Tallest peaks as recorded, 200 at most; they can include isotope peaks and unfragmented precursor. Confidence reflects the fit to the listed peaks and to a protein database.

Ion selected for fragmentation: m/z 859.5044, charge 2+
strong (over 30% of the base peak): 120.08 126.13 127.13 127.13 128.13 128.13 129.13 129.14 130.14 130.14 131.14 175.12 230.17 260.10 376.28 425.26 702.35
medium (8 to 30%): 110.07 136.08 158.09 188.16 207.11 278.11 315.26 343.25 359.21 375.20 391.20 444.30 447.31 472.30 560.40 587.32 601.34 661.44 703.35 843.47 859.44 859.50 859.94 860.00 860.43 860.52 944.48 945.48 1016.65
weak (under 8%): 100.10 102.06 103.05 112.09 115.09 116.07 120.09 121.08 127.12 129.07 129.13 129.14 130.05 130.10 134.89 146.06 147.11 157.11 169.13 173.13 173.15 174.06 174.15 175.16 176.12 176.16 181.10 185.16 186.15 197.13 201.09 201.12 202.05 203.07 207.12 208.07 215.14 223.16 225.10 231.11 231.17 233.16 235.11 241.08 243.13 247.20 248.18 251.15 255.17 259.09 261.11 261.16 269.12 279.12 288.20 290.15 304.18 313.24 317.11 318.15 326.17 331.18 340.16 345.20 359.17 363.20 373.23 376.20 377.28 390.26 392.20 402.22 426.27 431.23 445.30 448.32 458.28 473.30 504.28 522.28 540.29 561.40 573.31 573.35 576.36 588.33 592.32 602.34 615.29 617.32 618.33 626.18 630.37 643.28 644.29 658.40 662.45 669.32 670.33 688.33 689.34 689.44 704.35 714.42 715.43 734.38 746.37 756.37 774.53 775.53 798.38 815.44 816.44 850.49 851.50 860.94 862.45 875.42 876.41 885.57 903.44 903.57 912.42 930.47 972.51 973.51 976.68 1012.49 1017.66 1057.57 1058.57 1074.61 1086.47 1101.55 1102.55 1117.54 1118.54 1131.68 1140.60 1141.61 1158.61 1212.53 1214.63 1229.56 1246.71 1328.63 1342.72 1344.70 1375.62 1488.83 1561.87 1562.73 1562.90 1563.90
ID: unassigned

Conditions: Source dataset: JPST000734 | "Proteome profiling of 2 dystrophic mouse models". Sampled organism(s): Mus musculus. The sample: strain: C57BL/6 background; material: tibialis anterior muscle; health: mixed: healthy and Duchenne muscular dystrophy models; time: 80 weeks of age; multiplexed genotypes: wild type, mdx, mdx52 (3 mice each); fraction: IEF fraction 01. Digestion was done with trypsin. Instrument: Q Exactive; fragmentation: HCD.